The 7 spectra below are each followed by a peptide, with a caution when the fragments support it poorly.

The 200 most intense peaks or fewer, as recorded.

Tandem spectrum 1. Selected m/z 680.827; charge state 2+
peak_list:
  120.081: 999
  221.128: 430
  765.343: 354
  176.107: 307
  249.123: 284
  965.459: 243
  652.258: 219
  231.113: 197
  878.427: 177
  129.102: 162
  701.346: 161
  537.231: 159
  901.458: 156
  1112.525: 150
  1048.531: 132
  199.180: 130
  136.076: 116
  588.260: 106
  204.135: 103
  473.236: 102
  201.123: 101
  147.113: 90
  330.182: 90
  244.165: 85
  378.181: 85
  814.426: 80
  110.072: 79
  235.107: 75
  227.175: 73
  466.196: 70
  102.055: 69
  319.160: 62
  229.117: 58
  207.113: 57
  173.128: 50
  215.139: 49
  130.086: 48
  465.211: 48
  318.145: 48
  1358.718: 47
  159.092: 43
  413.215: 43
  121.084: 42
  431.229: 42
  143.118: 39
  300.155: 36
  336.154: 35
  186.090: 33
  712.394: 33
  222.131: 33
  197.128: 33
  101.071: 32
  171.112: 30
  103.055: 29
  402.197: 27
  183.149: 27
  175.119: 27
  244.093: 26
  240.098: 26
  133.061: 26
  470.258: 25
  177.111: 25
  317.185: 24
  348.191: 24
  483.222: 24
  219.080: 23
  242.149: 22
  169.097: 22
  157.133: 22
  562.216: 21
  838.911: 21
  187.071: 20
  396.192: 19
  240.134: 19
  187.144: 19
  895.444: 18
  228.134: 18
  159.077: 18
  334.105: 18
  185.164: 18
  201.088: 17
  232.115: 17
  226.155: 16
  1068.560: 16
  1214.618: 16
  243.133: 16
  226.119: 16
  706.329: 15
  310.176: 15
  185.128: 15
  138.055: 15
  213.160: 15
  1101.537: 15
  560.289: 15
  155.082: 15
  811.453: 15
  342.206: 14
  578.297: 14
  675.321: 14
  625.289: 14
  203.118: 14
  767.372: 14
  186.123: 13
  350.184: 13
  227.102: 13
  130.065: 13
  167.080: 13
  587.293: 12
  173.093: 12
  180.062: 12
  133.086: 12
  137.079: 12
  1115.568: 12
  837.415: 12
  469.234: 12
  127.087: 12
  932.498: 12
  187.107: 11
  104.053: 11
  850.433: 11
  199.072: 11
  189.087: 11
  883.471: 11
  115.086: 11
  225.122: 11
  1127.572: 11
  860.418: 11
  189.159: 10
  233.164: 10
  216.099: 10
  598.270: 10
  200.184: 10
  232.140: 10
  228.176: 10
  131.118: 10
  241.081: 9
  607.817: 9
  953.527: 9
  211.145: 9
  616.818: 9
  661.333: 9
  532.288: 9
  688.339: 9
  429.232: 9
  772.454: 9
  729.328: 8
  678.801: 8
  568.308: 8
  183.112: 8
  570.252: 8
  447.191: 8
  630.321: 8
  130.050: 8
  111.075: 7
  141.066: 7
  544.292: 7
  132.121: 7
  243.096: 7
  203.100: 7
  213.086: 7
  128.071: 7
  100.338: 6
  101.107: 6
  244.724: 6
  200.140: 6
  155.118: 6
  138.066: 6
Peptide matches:
* FTFSLLDAM[+15.9949]N[+0.9840]GK | very strong, 99%
Mods: oxidation on M9 and deamidation on N10; Formula: C61H93N13O20S; Protein's organism: Danio rerio; Stretches of unproven order: F1-T2
Ion assignments:
147.11	y1
204.14	y2
319.16	y3
466.20	y4
537.23	y5
652.26	y6
765.34	y7
878.43	y8
965.46	y9
1112.53	y10
249.12	b2
396.19	b3
483.22	b4
895.44	b8
129.10	y1-H2O
130.09	y1-NH3
186.12	y2-H2O
187.11	y2-NH3
402.20	y4-CH4SO
473.24	y5-CH4SO
588.26	y6-CH4SO
701.35	y7-CH4SO
814.43	y8-CH4SO
860.42	y8-H2O
901.46	y9-CH4SO
1048.53	y10-CH4SO
231.11	b2-H2O
378.18	b3-H2O
465.21	b4-H2O
578.30	b5-H2O
221.13	a2
159.08	internal-DA-CO
173.13	internal-SL-CO
183.11	internal-SL-H2O
187.07	internal-DA
199.18	internal-LL-CO
201.12	internal-SL
207.11	internal-FS-CO
219.08	internal-AM[+15.9949]
227.18	internal-LL
229.12	internal-LD
235.11	internal-FS
300.16	internal-LDA
318.15	internal-TFS-H2O
330.18	internal-FSL-H2O
334.11	internal-DAM[+15.9949]
336.15	internal-TFS
348.19	internal-FSL
429.23	internal-SLLD
447.19	internal-LDAM[+15.9949]
101.11	K immonium
104.05	M immonium
120.08	F immonium
121.08	F immonium iso1
200.18	internal-LL-CO iso1
222.13	a2 iso1
228.18	internal-LL iso1
232.12	b2-H2O iso1

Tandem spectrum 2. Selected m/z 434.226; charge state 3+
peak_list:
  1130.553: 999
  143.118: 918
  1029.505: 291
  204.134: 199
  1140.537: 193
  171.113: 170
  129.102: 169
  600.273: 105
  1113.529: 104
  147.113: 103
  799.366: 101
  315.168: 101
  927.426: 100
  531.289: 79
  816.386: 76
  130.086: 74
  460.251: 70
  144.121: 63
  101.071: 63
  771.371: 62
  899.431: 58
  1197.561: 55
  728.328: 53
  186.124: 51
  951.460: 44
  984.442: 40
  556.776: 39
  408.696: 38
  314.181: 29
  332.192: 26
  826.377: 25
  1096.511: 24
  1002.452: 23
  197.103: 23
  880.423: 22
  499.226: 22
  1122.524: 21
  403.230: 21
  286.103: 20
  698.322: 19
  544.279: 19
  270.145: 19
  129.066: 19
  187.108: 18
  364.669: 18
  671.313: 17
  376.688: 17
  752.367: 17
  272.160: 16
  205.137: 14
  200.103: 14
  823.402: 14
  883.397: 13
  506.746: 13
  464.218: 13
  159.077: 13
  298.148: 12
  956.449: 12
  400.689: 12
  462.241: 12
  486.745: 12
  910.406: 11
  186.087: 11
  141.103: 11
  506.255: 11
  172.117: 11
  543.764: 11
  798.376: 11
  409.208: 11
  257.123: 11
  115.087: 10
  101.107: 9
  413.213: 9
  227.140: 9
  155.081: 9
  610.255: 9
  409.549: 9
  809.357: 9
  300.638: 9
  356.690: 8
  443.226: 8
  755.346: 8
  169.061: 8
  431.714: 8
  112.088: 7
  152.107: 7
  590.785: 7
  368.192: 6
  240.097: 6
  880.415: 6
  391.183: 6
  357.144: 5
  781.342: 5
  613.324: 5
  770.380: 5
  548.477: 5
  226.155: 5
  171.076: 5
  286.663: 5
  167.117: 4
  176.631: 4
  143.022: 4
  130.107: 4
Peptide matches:
* GLTGRP[+15.9949]GDAGAQGK | moderate, 70%
Ion assignments:
147.11	y1
204.13	y2
332.19	y3
403.23	y4
460.25	y5
531.29	y6
816.39	y9
408.70	y9^2+
486.75	y10^2+
1029.51	y11
1130.55	y12
171.11	b2
272.16	b3
770.38	b8
129.10	y1-H2O
130.09	y1-NH3
186.12	y2-H2O
187.11	y2-NH3
314.18	y3-H2O
315.17	y3-NH3
443.23	y5-NH3
798.38	y9-H2O
506.26	y11-H2O^2+
506.75	y11-NH3^2+
1113.53	y12-NH3
556.78	y12-H2O^2+
752.37	b8-H2O
376.69	b8-H2O^2+
823.40	b9-H2O
880.42	b10-H2O
951.46	b11-H2O
143.12	a2
129.07	internal-AG
159.08	internal-TG
171.08	internal-P[+15.9949]G
186.09	internal-QG
200.10	internal-AQ
257.12	internal-GAQ
286.10	internal-P[+15.9949]GD
101.07	Q immonium
101.11	K immonium
112.09	R-NH3 immonium
130.11	y1-H2O iso1
144.12	a2 iso1
172.12	b2 iso1
205.14	y2 iso1

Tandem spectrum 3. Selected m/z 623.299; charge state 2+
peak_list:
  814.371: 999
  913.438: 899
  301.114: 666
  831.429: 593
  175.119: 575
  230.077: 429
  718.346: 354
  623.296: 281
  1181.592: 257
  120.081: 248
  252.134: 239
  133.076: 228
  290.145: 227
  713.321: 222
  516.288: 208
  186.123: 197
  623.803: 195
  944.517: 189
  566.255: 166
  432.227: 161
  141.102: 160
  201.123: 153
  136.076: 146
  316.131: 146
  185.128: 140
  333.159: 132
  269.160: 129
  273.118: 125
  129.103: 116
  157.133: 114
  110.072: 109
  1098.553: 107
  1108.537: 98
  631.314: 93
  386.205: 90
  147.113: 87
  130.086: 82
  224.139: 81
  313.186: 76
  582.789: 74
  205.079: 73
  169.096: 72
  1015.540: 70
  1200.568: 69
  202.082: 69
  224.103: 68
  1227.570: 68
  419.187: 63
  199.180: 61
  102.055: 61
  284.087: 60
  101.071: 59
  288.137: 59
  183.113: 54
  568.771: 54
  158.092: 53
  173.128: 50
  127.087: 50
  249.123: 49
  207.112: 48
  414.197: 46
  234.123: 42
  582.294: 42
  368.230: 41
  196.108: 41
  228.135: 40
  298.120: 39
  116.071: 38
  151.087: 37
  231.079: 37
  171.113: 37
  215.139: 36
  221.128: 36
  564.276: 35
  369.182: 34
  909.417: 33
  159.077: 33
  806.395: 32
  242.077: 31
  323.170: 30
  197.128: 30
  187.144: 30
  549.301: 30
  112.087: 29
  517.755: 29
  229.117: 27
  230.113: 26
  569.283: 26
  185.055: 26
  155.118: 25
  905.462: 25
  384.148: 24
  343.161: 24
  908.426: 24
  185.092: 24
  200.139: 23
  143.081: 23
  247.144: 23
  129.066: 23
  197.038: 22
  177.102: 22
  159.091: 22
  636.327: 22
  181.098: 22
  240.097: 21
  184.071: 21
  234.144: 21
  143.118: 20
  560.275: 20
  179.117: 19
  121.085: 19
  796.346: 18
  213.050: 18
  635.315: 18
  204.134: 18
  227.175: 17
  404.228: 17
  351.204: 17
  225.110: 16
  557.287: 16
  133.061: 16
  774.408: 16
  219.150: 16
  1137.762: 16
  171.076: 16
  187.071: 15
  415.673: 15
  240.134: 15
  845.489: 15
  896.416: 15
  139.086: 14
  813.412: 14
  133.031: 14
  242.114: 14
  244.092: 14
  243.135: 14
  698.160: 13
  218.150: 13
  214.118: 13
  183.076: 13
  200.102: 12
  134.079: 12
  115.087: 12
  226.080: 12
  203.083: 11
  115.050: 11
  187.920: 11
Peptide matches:
* M[+15.9949]K[+57.0215]VTFFEDR | moderate, 75%
Ion assignments:
175.12	y1
290.15	y2
419.19	y3
566.26	y4
713.32	y5
814.37	y6
913.44	y7
1098.55	y8
333.16	b2
432.23	b3
158.09	y1-NH3
273.12	y2-NH3
896.42	y7-NH3
269.16	b2-CH4SO
316.13	b2-NH3
368.23	b3-CH4SO
404.23	a3
623.30	prec^2+
102.06	E immonium
112.09	R-NH3 immonium
120.08	F immonium
121.09	F immonium iso1
623.80	prec^2+ iso1

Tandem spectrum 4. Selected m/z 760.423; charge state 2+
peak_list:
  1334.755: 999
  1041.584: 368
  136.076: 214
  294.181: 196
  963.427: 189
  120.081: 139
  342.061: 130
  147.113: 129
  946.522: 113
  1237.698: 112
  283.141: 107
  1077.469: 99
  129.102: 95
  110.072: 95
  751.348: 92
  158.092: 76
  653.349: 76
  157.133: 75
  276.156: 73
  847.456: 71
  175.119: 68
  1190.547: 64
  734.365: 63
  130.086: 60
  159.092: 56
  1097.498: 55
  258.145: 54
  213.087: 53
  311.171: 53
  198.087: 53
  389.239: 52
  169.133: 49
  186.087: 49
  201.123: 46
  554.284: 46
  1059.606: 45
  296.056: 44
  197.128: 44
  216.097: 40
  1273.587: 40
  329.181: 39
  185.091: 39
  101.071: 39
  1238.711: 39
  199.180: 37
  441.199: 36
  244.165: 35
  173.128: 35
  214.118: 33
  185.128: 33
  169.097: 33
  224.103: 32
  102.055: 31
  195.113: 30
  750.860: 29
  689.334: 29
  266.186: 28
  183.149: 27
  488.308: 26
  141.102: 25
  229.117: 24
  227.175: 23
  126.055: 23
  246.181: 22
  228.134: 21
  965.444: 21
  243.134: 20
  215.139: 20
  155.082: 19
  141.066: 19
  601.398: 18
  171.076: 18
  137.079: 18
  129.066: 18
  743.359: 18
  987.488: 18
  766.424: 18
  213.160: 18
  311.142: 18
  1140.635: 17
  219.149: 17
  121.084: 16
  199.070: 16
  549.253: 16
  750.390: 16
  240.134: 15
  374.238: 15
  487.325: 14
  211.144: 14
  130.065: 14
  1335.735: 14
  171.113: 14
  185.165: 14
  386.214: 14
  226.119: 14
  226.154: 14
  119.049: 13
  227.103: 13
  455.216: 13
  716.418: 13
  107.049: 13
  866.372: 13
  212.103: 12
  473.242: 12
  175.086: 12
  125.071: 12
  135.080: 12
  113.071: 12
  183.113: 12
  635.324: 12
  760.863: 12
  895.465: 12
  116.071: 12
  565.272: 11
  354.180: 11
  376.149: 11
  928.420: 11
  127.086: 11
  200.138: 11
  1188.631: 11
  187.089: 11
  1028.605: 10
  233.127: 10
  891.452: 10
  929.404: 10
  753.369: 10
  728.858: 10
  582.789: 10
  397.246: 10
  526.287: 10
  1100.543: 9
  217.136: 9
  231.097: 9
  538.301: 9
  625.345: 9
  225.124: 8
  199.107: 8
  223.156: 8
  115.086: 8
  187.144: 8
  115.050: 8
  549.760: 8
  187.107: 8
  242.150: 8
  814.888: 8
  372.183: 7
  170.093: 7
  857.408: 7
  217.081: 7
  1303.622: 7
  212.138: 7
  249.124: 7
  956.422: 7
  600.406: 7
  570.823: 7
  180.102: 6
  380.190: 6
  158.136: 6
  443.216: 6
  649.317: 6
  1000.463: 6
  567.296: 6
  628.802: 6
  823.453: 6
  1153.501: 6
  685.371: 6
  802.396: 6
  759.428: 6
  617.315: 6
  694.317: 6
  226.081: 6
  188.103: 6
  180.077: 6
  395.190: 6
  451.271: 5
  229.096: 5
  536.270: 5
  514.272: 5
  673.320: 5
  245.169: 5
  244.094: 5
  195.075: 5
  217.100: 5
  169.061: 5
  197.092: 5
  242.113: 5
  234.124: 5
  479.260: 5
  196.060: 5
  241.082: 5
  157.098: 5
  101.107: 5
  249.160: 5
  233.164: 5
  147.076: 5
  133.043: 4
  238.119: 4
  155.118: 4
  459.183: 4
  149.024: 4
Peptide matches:
* NAPPVPLDDIVIEK | very strong, 99%
Mods: none; Formula: C69H114N16O22; Protein's organism: Danio rerio; Stretches of unproven order: N1-A2, P6-D8
Ion assignments:
147.11	y1
276.16	y2
389.24	y3
488.31	y4
601.40	y5
716.42	y6
1041.58	y9
570.82	y10^2+
1237.70	y11
1334.76	y12
186.09	b2
283.14	b3
380.19	b4
479.26	b5
129.10	y1-H2O
130.09	y1-NH3
258.15	y2-H2O
169.06	b2-NH3
158.09	a2
294.18	internal-PPV
441.20	internal-PLDD
443.22	internal-DDIV
554.28	internal-PLDDI
653.35	internal-PLDDIV
101.11	K immonium
102.06	E immonium
187.09	b2 iso1
1238.71	y11 iso1

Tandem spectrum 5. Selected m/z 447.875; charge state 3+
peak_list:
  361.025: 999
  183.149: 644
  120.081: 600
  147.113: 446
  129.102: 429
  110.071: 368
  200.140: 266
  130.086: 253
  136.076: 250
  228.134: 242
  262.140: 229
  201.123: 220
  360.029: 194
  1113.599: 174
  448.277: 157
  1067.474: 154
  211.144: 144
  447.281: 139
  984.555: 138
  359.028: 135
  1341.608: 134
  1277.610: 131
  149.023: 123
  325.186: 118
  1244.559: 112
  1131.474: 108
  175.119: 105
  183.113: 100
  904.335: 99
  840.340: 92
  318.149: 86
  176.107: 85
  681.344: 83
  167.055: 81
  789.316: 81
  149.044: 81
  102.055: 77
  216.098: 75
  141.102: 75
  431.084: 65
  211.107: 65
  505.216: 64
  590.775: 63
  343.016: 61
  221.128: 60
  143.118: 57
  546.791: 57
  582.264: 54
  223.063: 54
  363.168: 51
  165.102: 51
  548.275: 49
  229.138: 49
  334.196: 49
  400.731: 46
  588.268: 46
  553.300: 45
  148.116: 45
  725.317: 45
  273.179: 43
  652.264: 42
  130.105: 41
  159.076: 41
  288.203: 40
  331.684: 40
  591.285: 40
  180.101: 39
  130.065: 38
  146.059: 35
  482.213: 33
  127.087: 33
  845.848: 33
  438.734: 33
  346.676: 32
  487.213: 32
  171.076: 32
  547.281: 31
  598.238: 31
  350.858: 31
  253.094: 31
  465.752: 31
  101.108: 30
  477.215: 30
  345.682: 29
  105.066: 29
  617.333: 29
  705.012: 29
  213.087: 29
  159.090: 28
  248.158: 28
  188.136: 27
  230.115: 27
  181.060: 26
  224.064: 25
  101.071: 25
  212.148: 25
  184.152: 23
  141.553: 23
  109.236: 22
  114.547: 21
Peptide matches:
* PLNIDHM[+15.9949]NEDK | very strong, 99%
Mods: oxidation on M7; Formula: C55H88N16O21S; Protein's organism: Danio rerio; Stretches of unproven order: M7-E9
Ion assignments:
147.11	y1
262.14	y2
652.26	y5
789.32	y6
904.34	y7
1131.47	y9
1244.56	y10
211.14	b2
325.19	b3
553.30	b5
345.68	b6^2+
129.10	y1-H2O
130.09	y1-NH3
487.21	y4-H2O
725.32	y6-CH4SO
1067.47	y9-CH4SO
183.15	a2
1341.61	prec
101.11	K immonium
102.06	E immonium
110.07	H immonium
130.11	y1-H2O iso1
148.12	y1 iso1
184.15	a2 iso1
212.15	b2 iso1

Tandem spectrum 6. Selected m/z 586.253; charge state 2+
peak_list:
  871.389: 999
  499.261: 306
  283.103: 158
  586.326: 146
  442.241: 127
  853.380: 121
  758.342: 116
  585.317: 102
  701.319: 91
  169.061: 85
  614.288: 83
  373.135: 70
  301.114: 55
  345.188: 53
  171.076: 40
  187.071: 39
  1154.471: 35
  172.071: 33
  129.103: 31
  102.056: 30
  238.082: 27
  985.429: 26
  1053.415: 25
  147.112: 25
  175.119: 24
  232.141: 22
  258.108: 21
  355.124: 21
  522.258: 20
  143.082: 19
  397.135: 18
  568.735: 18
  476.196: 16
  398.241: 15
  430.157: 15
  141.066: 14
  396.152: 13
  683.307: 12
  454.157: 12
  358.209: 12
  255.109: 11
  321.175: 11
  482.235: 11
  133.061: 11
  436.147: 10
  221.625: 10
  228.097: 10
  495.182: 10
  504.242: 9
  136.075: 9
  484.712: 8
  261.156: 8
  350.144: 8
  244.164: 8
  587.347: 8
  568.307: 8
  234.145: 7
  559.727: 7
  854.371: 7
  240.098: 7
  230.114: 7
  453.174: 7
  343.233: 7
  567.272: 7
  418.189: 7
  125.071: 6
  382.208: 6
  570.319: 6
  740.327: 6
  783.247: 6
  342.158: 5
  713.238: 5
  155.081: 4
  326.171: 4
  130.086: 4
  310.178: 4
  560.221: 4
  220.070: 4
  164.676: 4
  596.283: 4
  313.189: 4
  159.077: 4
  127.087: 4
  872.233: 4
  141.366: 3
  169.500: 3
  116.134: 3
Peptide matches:
* EGNP[+15.9949]GSDGPP[+15.9949]GR | moderate, 75%
Ion assignments:
175.12	y1
232.14	y2
345.19	y3
442.24	y4
499.26	y5
614.29	y6
701.32	y7
758.34	y8
871.39	y9
985.43	y10
187.07	b2
301.11	b3
482.24	y5-NH3
596.28	y6-H2O
683.31	y7-H2O
342.16	y7-H2O^2+
740.33	y8-H2O
853.38	y9-H2O
854.37	y9-NH3
169.06	b2-H2O
283.10	b3-H2O
396.15	b4-H2O
397.14	b4-NH3
453.17	b5-H2O
454.16	b5-NH3
713.24	b8-NH3
102.06	a1
159.08	a2
127.09	internal-GP-CO
143.08	internal-P[+15.9949]G-CO
155.08	internal-GP
171.08	internal-P[+15.9949]G
172.07	internal-GN
228.10	internal-NP[+15.9949]
240.10	internal-P[+15.9949]GS-H2O
258.11	internal-P[+15.9949]GS
373.14	internal-P[+15.9949]GSD
430.16	internal-P[+15.9949]GSDG

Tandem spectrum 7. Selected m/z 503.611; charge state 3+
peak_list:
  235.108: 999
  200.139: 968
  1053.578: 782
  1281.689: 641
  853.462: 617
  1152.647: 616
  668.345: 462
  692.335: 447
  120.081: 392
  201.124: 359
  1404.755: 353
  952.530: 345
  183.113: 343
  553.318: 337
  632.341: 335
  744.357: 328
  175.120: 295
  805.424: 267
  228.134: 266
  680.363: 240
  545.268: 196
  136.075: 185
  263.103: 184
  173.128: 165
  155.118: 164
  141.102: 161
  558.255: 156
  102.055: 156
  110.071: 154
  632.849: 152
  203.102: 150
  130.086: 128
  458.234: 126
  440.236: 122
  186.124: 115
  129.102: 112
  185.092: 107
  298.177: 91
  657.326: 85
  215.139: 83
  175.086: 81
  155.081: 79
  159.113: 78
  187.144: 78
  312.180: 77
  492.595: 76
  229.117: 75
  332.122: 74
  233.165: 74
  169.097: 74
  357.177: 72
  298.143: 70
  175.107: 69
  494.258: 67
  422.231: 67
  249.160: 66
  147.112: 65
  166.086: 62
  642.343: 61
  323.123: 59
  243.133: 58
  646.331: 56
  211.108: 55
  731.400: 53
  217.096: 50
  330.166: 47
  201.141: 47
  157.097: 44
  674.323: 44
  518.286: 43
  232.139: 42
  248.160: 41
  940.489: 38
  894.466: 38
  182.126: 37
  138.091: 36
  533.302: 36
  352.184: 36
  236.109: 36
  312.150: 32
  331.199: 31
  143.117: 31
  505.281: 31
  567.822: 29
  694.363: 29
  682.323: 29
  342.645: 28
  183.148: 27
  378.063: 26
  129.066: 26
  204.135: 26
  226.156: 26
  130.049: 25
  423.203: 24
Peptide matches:
* NLEVTVK[+57.0215]DLQHR | moderate, 75%
Ion assignments:
175.12	y1
312.18	y2
440.24	y3
553.32	y4
668.35	y5
853.46	y6
952.53	y7
1053.58	y8
1152.65	y9
1281.69	y10
228.13	b2
357.18	b3
518.29	y8-H2O^2+
567.82	y9-H2O^2+
632.34	y10-H2O^2+
211.11	b2-NH3
200.14	a2
173.13	internal-VT-CO
183.11	internal-VT-H2O
201.12	internal-VT
215.14	internal-LE-CO
229.12	internal-EV
243.13	internal-LE
330.17	internal-EVT
102.06	E immonium
110.07	H immonium
201.14	a2 iso1

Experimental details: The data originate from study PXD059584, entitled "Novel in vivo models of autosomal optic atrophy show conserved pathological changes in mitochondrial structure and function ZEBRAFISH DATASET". This one is from Danio rerio. The sample was digested using trypsin. Run on Q Exactive. Fragment m/z values are singly charged equivalents where a charge could be assigned, and as recorded otherwise.